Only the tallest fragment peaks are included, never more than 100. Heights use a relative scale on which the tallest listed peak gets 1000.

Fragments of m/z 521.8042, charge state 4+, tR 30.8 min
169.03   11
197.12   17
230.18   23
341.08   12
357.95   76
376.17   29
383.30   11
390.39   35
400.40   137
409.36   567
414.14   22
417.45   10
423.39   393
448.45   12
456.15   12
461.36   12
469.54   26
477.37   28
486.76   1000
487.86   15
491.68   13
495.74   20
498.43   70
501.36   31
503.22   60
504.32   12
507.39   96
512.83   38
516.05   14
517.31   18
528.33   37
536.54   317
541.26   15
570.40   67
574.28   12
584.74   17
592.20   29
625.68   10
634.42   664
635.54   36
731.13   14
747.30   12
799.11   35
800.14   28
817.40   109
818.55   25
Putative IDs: {"(+229.16)-TGDPNK(+229.16)PVPQDTK(+229.16)": 0.99}
PTMs: a TMT 6/10/11-plex tag on the N-terminus, a TMT 6/10/11-plex tag on K6 and a TMT 6/10/11-plex tag on K13 | Formula: C83[13C]12H157N20[15N]3O28 | Calculated mass: 2083.1882 Da | Intensity explained: 49% | Backbone bonds with an ion: 7 of 12 | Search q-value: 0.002 | Measured neutral mass: 2083.188 Da | Order taken from the database: T1-D3, N5-K6, P7-V8, P9-Q10
Matched peaks: 376.17 y1+, 477.37 y2+, 592.20 y3+, 817.40 y5+, 409.36 y5++, 507.39 y7++, 495.74 y9+++, 503.22 b3+, 536.54 b6++, 634.42 b8++, 400.40 y5-H2O++, 504.32 b3+ M+1, 818.55 y5+ M+1

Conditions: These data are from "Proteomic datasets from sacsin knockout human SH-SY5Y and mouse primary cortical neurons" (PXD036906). Organism: Mus musculus. Proteolysis: trypsin. How were the ions fragmented? By CID. Fragment tolerance: 0.5 m/z.